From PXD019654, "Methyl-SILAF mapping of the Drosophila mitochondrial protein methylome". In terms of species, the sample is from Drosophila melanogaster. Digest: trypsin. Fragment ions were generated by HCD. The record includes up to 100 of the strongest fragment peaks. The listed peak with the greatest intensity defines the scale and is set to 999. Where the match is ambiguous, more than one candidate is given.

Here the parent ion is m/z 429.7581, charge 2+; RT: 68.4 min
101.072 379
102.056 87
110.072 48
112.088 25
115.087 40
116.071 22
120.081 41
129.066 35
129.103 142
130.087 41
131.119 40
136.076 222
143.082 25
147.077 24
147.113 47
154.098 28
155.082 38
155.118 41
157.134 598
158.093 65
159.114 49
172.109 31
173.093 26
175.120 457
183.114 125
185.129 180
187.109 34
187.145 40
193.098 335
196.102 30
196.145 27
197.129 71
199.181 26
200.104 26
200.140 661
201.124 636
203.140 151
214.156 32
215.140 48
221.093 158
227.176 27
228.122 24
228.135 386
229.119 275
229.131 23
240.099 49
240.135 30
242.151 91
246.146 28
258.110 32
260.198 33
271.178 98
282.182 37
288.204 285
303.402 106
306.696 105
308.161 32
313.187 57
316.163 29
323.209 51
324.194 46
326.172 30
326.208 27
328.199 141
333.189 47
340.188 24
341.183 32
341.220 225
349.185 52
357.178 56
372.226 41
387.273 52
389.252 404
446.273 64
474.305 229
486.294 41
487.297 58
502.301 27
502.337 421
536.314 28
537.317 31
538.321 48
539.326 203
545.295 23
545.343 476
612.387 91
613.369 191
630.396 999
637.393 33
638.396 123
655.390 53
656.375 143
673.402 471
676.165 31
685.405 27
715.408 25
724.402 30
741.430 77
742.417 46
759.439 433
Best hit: VEQITLR (confident, 99%)
Calculated monoisotopic mass: 857.4971 Da | Precursor error: +5.3 ppm | Bond coverage: 6 of 6 | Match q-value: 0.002 | Peptide ends: one end was not made by the enzyme | Residues whose order the peaks leave open: none
Matched peaks: 101.072 is imm(Q), 102.056 is imm(E), 112.088 is imm(R-NH3), 158.093 is y(1)-NH3, 175.120 is y(1), 201.124 is a(2), 229.119 is b(2), 271.178 is y(2)-NH3, 288.204 is y(2), 306.696 is y(5)-H2O(2+), 357.178 is b(3), 372.226 is y(3)-NH3, 389.252 is y(3), 502.337 is y(4), 612.387 is y(5)-H2O, 613.369 is y(5)-NH3, 630.396 is y(5), 741.430 is y(6)-H2O, 742.417 is y(6)-NH3, 759.439 is y(6)